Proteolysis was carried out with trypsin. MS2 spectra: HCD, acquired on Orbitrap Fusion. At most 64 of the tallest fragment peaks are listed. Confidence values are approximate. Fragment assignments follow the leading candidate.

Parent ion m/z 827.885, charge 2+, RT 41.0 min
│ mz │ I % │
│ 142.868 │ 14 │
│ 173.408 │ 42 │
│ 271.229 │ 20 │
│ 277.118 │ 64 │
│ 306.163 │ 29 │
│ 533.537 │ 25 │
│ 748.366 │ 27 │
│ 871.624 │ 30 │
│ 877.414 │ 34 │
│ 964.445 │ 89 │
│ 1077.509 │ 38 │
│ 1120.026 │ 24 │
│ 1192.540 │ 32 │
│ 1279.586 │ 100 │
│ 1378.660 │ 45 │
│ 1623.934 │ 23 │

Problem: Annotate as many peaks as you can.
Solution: 306.163: y2 +MR, 748.366: y6, 877.414: y7 +E, 964.445: y8 +S, 1077.509: y9 +L, 1192.540: y10 +D, 1279.586: y11 +S, 1378.660: y12 +V, 277.118: b2 +FE

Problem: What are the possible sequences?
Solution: FEVSDLSEIEAEMR (prob. 99%)

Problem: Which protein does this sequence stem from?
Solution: Threonine--tRNA ligase (thrZ, A0A0D8FXE8), residues 109 to 122.

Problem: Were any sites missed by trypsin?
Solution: Missed sites: 0.

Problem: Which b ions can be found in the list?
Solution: b2.

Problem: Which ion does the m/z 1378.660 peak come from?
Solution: The ion y12 accounts for m/z 1378.660: the last 12 residues (VSDLSEIEAEMR), charge 1+.